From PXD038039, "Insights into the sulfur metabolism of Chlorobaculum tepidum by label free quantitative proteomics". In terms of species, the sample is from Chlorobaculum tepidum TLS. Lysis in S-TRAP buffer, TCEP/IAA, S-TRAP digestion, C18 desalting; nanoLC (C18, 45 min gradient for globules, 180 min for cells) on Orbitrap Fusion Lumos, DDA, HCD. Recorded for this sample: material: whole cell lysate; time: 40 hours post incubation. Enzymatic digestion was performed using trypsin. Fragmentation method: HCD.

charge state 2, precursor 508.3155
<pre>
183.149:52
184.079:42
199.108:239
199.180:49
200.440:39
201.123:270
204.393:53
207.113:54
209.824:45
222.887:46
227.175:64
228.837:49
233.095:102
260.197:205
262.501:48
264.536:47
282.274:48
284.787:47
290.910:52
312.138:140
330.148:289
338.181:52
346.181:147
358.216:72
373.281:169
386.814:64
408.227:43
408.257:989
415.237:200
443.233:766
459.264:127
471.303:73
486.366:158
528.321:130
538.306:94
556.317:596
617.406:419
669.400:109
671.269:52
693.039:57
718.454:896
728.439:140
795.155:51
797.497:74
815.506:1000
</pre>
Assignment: SIPTMLIIK
P(correct): 0.99
Alternative assignments: nothing close
PTMs: none
Chemical formula: C47H86N10O12S
Monoisotopic mass: 1014.6147 Da
Matched intensity: 82%
Bond coverage: 6 of 8
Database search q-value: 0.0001
Protein's organism: Chlorobaculum tepidum
Residues the ladder does not order: S1-I2, I8-K9
Ion assignments:
260.20	y2 +IK
373.28	y3 +I
486.37	y4 +L
617.41	y5 +M
718.45	y6 +T
815.51	y7 +P
408.26	y7²⁺
201.12	b2 +SI
797.50	y7-H2O
199.11	int(PT)
199.18	int(LI-CO)
227.18	int(LI)
233.10	int(TM)
312.14	int(PTM-H2O)
330.15	int(PTM)
346.18	int(TML)
358.22	int(MLI)
443.23	int(IPTM)
459.26	int(TMLI)
471.30	int(MLII)
556.32	int(PTMLI)
669.40	int(PTMLII)